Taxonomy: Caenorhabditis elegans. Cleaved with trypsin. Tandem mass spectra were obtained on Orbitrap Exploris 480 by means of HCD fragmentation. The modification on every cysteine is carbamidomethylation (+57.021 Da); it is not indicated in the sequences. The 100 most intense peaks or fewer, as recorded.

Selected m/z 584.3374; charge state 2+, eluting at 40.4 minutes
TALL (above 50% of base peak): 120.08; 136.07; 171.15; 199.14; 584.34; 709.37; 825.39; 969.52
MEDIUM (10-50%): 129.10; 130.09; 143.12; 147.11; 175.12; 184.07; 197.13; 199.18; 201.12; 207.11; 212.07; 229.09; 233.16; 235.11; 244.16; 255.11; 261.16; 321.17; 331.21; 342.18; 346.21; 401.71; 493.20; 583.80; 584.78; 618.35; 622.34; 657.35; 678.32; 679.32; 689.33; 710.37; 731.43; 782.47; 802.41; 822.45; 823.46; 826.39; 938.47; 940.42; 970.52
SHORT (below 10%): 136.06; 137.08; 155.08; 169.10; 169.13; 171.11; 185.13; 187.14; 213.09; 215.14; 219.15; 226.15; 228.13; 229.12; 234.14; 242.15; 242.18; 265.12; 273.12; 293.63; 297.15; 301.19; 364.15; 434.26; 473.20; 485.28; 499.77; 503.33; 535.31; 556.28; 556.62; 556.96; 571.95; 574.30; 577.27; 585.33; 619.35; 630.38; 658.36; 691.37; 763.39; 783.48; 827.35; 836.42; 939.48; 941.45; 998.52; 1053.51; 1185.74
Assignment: VVFLSSTLSSK, almost certain
Modifications: none; Monoisotopic mass: 1166.6547 Da; Error: +4.8 ppm; Cleavages seen: 9 of 10; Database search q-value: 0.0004; Species: Caenorhabditis elegans; Measured neutral mass: 1166.660 Da; Stretches of unproven order: none
Labelled peaks:
ion	m/z
y9	969.52
a2	171.15
Imm-F	120.08
y7	709.37
b2	199.14
y8	822.45
y1-H2O	129.10
y9 13C	970.52
y1	147.11
y7 13C	710.37
b3	346.21
y6	622.34
y3	321.17
y1-NH3	130.09
y2	234.14
y5	535.31
y4	434.26